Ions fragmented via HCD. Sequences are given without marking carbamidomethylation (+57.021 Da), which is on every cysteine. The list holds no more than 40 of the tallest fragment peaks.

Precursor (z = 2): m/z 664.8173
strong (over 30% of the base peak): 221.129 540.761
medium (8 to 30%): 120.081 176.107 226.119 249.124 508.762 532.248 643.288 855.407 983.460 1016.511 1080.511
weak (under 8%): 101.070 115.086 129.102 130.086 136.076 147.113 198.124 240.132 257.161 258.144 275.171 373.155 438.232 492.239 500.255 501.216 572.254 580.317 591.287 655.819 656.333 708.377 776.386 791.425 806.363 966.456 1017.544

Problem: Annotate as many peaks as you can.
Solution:
147.113: y1 +K
275.171: y2 +Q
438.232: y3 +Y
580.317: y5 +AA
708.377: y6 +Q
855.407: y7 +M[Oxidation]
983.460: y8 +Q
492.239: y8^2
1080.511: y9 +P
540.761: y9^2
591.287: y10^2 +T
249.124: b2 +FT
129.102: y1-H2O
130.086: y1-NH3
257.161: y2-H2O
258.144: y2-NH3
1016.511: y9-CH4SO
508.762: y9-CH4SO^2
532.248: y9-NH3^2
221.129: a2
655.819: parent-H2O^2
198.124: internal-PQ-CO
226.119: internal-PQ
373.155: internal-PQM[Oxidation]
501.216: internal-PQM[Oxidation]Q
572.254: internal-PQM[Oxidation]QA
643.288: internal-PQM[Oxidation]QAA
101.070: imm(Q)
120.081: imm(F)
136.076: imm(Y)

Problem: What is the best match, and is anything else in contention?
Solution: FTPQM[Oxidation]QAAYQK
Estimated confidence: confident, 99%
Close rivals: none found

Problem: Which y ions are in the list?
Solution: y1, y2, y3, y5, y6, y7, y8, y9 and y10.

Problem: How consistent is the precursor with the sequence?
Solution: The theoretical m/z is 664.8188, which gives an error of -2.3 ppm.

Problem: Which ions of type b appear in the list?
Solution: b2.

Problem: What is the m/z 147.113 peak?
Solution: Peak m/z 147.113 -> y1: the last residue (K), charge 1+.